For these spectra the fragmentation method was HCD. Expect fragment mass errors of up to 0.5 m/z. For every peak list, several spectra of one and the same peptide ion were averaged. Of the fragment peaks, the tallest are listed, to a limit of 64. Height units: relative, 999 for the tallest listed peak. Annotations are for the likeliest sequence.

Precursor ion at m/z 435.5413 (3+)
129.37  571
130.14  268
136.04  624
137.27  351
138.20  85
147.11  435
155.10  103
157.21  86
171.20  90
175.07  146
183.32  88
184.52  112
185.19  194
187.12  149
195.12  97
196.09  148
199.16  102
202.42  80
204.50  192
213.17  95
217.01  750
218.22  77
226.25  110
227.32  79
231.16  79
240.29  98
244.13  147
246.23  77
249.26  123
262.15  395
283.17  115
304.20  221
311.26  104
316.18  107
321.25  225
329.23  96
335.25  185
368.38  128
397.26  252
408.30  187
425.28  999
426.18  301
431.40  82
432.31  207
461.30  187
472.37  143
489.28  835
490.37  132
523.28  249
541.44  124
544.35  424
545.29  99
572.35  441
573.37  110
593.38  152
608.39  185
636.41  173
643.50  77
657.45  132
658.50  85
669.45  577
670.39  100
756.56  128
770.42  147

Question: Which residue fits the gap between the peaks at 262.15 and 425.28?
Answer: The spacing comes out at 163.13. That corresponds to tyrosine (Y), residue mass 163.06.

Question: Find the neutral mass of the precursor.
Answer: M = (m/z − 1.00728) × 3 = 1303.602 Da.

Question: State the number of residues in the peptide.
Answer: Residue count: 10.

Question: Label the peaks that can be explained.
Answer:
147.11,y1
262.15,y2
425.28,y3
572.35,y4
669.45,y5
335.25,y5 2+
304.20,b2
432.31,b3
217.01,b3 2+
489.28,b4
636.41,b5
461.30,a4
136.04,immonium Y
426.18,y3 isotope
490.37,b4 isotope
573.37,y4 isotope
670.39,y5 isotope

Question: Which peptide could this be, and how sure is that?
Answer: RM(ox)QGFPFYDK, confident, 99%

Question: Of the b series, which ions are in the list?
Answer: b2, b3, b4 and b5.

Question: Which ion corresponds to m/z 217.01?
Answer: m/z: 217.01 | Ion: b3 2+ | Description: the first 3 residues (RMQ), charge 2+